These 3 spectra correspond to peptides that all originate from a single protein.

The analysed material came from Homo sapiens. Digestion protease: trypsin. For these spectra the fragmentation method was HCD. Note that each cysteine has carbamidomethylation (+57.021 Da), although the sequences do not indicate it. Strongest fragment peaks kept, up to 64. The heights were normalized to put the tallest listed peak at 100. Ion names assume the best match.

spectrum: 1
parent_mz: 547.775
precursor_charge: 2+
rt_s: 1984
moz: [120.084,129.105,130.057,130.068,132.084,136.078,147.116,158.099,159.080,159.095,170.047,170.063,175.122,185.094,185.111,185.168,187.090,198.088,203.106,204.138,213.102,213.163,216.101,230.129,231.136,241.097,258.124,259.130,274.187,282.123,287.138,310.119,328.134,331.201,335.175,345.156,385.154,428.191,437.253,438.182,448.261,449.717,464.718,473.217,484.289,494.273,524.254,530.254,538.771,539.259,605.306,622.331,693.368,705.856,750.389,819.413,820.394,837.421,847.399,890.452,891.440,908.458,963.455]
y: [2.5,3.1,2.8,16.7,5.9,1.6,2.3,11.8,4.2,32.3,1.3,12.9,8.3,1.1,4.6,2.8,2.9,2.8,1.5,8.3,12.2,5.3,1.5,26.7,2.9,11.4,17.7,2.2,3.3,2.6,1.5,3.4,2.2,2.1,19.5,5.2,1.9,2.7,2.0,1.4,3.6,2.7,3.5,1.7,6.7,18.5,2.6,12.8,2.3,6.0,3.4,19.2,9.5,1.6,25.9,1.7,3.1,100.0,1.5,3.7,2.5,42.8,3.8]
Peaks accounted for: 274.187 y2 | 437.253 y3 | 494.273 y4 | 622.331 y5 | 693.368 y6 | 750.389 y7 | 837.421 y8 | 908.458 y9 | 258.124 b2 | 345.156 b3 | 473.217 b5 | 605.306 y5-NH3 | 819.413 y8-H2O | 820.394 y8-NH3 | 890.452 y9-H2O | 891.440 y9-NH3 | 230.129 a2 | 538.771 precursor-H2O++ | 539.259 precursor-NH3++ | 136.078 imm. Y
Assignment: WASGAQGYVR
Match probability: 0.99
Competing matches: -

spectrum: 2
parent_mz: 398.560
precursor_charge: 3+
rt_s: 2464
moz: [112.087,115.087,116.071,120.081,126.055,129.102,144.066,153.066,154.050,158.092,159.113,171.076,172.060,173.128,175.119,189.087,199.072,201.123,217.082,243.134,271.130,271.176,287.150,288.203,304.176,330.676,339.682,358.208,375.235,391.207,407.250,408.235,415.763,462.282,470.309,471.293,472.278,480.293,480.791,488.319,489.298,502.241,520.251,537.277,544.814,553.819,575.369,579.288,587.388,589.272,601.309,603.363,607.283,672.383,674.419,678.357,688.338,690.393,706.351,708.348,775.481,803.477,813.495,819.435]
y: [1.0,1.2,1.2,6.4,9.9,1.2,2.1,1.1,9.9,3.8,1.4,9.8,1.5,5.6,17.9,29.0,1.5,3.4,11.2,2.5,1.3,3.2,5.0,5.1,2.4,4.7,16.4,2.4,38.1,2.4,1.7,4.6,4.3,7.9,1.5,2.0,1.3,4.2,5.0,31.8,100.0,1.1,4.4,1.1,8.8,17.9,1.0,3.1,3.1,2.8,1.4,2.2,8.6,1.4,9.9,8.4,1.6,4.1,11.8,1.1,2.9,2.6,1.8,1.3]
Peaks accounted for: 175.119 y1 | 288.203 y2 | 375.235 y3 | 488.319 y4 | 587.388 y5 | 674.419 y6 | 415.763 y7++ | 489.298 y8++ | 553.819 y9++ | 217.082 b2 | 520.251 b4 | 607.283 b5 | 706.351 b6 | 819.435 b7 | 158.092 y1-NH3 | 271.176 y2-NH3 | 358.208 y3-NH3 | 470.309 y4-H2O | 471.293 y4-NH3 | 813.495 y7-NH3 | 407.250 y7-NH3++ | 480.293 y8-H2O++ | 544.814 y9-H2O++ | 199.072 b2-H2O | 502.241 b4-H2O | 589.272 b5-H2O | 688.338 b6-H2O | 189.087 a2 | 579.288 a5 | 678.357 a6 | 173.128 internal LS-CO | 201.123 internal LS | 304.176 internal FR | 391.207 internal FRS | 112.087 imm. R-NH3 | 120.081 imm. F | 480.791 y8-H2O++ 13C
Assignment: SEFRSVLSIR
Match probability: 0.99
Competing matches: -

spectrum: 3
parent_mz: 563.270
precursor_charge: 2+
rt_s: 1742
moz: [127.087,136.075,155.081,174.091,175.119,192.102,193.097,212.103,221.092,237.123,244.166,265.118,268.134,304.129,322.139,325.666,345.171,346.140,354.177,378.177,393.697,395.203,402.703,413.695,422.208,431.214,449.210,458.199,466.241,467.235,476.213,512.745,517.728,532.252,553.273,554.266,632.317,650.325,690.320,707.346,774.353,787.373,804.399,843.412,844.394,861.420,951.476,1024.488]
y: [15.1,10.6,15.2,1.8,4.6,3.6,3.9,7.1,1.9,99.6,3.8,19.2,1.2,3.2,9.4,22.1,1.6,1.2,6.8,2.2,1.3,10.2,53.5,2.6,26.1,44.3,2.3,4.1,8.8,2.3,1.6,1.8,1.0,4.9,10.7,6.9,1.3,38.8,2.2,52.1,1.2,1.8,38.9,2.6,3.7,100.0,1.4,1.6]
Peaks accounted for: 175.119 y1 | 395.203 y3 | 466.241 y4 | 553.273 y5 | 650.325 y6 | 325.666 y6++ | 707.346 y7 | 354.177 y7++ | 804.399 y8 | 402.703 y8++ | 861.420 y9 | 431.214 y9++ | 1024.488 y10 | 512.745 y10++ | 265.118 b2 | 322.139 b3 | 476.213 b5 | 378.177 y3-NH3 | 449.210 y4-NH3 | 268.134 y5-H2O++ | 632.317 y6-H2O | 690.320 y7-NH3 | 345.171 y7-H2O++ | 787.373 y8-NH3 | 393.697 y8-H2O++ | 843.412 y9-H2O | 844.394 y9-NH3 | 422.208 y9-H2O++ | 304.129 b3-H2O | 458.199 b5-H2O | 237.123 a2 | 554.266 precursor-H2O++ | 127.087 internal GP-CO | 155.081 internal GP | 193.097 internal YG-CO | 212.103 internal GPG | 221.092 internal YG | 136.075 imm. Y
Assignment: TYGPGPSAGYR
Match probability: 0.99
Competing matches: -

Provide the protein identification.
Nucleoside diphosphate-linked moiety X motif 6 (NUDT6, P53370).

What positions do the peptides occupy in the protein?
TYGPGPSAGYR (17-27), WASGAQGYVR (28-37), SEFRSVLSIR (200-209).

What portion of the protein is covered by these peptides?
Coverage 10% (31/316 residues).